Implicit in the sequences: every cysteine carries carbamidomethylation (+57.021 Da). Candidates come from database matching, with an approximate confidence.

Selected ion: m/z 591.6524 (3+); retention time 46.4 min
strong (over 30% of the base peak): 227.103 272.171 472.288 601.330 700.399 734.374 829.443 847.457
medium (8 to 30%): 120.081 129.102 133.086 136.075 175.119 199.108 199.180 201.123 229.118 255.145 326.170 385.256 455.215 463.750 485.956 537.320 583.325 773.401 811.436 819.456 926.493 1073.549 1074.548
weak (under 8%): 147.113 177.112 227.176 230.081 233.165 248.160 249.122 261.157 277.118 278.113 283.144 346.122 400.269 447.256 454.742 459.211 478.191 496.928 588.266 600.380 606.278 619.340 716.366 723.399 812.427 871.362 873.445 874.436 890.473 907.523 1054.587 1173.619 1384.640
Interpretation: KIFTEDLPEVESLPR
Chance of being right: 0.99
Molecular formula: C80H129N19O26 | Monoisotopic mass: 1771.9356 Da | Error: -0.1 ppm | Bonds covered: 10 of 14 | Stretches of unproven order: K1-E5
Matched peaks:
y5 601.330
y4 472.288
b7 847.457
y6 700.399
internal-PE 227.103
y2 272.171
b6 734.374
y7 829.443
b9 isotope 1074.548
b9 1073.549
y8 926.493
y8++ 463.750
internal-PE-CO 199.108
y1 175.119
y3 385.256
imm. F 120.081
a7 819.456
internal-DLP 326.170
y7-H2O 811.436
internal-SL 201.123
y5-H2O 583.325
y2-NH3 255.145
internal-DL 229.118
internal-EDLP 455.215
internal-TED 346.122
internal-IF 261.157
y8-H2O++ 454.742
internal-IF-CO 233.165
b6-H2O 716.366
b5 619.340
internal-FT 249.122
internal-TEDL 459.211

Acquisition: Source species: Homo sapiens. Method used for fragmentation: HCD.